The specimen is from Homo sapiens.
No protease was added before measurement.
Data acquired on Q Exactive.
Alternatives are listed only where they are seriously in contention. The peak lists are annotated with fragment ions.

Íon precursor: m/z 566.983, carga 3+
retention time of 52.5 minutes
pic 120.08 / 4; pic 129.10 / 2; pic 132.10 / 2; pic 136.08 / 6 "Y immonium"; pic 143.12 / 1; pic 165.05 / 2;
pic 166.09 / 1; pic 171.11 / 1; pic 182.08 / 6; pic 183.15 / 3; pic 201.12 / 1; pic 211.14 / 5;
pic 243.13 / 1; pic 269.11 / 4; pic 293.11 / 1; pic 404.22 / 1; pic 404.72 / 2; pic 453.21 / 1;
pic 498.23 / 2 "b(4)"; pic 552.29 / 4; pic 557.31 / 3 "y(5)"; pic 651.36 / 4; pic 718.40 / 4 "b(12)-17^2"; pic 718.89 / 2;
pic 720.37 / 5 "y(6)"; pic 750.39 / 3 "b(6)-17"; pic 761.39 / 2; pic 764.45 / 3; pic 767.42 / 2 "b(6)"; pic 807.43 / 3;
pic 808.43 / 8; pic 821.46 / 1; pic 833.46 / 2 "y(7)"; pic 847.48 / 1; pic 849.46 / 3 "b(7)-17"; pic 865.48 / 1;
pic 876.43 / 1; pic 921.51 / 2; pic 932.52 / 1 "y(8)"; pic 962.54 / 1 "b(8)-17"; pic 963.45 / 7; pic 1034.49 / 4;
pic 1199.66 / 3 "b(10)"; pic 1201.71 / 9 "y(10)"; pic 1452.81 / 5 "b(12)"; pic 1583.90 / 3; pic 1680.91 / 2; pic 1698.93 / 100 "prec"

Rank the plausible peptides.
[-17.0265]-QTRELRVLYGPRLD [very strong, 99%]

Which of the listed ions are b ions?
b4, b6, b10 and b12.

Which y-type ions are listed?
y5, y6, y7, y8 and y10.

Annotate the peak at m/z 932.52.
The peak at m/z 932.52 is assigned to y(8), which represents the last 8 residues (VLYGPRLD), charge 1+.